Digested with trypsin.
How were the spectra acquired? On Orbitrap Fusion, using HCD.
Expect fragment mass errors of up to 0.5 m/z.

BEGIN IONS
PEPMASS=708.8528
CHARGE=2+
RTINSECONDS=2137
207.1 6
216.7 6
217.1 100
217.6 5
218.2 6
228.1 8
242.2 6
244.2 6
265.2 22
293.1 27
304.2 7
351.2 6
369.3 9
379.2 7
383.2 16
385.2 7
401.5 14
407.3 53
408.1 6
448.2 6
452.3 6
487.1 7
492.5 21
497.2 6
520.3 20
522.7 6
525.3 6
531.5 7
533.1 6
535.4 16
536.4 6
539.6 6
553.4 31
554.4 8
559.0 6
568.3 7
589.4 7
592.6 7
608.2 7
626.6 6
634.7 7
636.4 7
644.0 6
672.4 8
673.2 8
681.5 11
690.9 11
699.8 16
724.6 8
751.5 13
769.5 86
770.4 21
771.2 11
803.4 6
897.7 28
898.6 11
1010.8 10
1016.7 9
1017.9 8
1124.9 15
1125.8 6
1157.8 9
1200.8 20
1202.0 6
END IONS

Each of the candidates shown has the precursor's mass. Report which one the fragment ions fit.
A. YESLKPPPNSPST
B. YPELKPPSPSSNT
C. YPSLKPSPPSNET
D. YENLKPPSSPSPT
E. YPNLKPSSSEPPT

Select D (YENLKPPSSPSPT). b and y ions matched to peaks: 6 for A, 2 for B, 3 for C, 13 for D and 2 for E.

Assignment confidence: 99%
What each peak is:
217.1 → y2
304.2 → y3
401.5 → y4
672.4 → y7
769.5 → y8
897.7 → y9
1010.8 → y10
1124.9 → y11
293.1 → b2
407.3 → b3
520.3 → b4
1016.7 → b9
1200.8 → b11
751.5 → y8-H2O
265.2 → a2
492.5 → a4
408.1 → b3 isotope
770.4 → y8 isotope
898.6 → y9 isotope
1125.8 → y11 isotope
1202.0 → b11 isotope